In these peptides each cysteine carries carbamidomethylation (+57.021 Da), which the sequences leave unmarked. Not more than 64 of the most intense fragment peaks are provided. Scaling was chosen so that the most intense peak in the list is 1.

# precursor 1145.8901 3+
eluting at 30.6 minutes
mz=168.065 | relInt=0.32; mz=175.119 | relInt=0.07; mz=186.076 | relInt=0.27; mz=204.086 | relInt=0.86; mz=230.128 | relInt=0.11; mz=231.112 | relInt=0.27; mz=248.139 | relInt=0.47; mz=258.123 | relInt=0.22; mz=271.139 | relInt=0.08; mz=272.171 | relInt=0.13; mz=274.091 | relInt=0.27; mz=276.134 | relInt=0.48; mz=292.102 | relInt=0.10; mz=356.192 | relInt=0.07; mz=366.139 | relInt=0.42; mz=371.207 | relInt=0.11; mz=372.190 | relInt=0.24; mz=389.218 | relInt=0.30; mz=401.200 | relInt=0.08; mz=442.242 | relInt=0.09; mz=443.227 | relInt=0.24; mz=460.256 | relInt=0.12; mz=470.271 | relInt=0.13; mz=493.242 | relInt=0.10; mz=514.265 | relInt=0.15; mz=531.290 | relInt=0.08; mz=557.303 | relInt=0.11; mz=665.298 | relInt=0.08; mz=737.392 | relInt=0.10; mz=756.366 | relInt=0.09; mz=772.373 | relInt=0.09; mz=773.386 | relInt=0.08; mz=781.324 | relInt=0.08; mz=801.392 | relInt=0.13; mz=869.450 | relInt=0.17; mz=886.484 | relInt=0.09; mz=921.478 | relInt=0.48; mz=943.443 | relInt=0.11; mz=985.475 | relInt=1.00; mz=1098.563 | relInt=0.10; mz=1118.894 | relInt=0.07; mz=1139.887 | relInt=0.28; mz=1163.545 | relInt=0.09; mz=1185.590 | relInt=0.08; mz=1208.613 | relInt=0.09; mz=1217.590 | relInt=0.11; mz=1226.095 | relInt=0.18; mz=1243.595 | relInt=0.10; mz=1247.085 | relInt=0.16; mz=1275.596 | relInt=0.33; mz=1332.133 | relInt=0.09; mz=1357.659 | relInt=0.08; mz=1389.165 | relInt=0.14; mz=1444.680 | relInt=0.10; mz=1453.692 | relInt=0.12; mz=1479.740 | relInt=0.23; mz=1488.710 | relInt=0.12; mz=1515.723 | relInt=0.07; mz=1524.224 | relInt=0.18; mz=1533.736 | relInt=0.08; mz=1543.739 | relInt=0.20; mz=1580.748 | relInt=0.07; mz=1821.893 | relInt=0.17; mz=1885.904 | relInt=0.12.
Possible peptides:
1. QFIAAQNLGPASGHGTPASSPSSSSLPSPM(ox)SPTPR [99%]
Molecular formula: C146H231N43O51S
Share of listed intensity explained: 73%
Bond coverage: 18 of 34
Precursor neutral mass: 3434.648 Da
What each peak is: y9 at 985.475, b2 at 276.134, y9-CH4SO at 921.478, a2 at 248.139, y27(2+) at 1275.596, b3 at 389.218, parent-H2O(3+) at 1139.887, b4-NH3 at 443.227, b3-NH3 at 372.190, y15-CH4SO at 1479.740, b2-H2O at 258.123, y15 at 1543.739, y32(2+) at 1524.224, b26(2+) at 1226.095, b8-NH3 at 869.450, y19-CH4SO at 1821.893, y26(2+) at 1247.085, b5-NH3 at 514.265, y29(2+) at 1389.165, y4 at 470.271, y7 at 801.392, y2 at 272.171, b4 at 460.256, y31(2+) at 1488.710, y19 at 1885.904, b3-H2O at 371.207, y5 at 557.303, b26-NH3(2+) at 1217.590, y19(2+) at 943.443, y30-NH3(2+) at 1444.680, y27-CH4SO(2+) at 1243.595, y7-CH4SO at 737.392, y9(2+) at 493.242, y10 at 1098.563, y28(2+) at 1332.133, b8 at 886.484, b4-H2O at 442.242, b7-NH3 at 756.366, y15(2+) at 772.373, b5 at 531.290, y7(2+) at 401.200, int(AAQ) at 271.139, b7 at 773.386, b16-NH3 at 1533.736, y11 at 1185.590, b29-H2O(2+) at 1357.659, y3-NH3 at 356.192, y1 at 175.119, y32-NH3(2+) at 1515.723

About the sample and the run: Digestion protease: trypsin. The fragments were produced by HCD.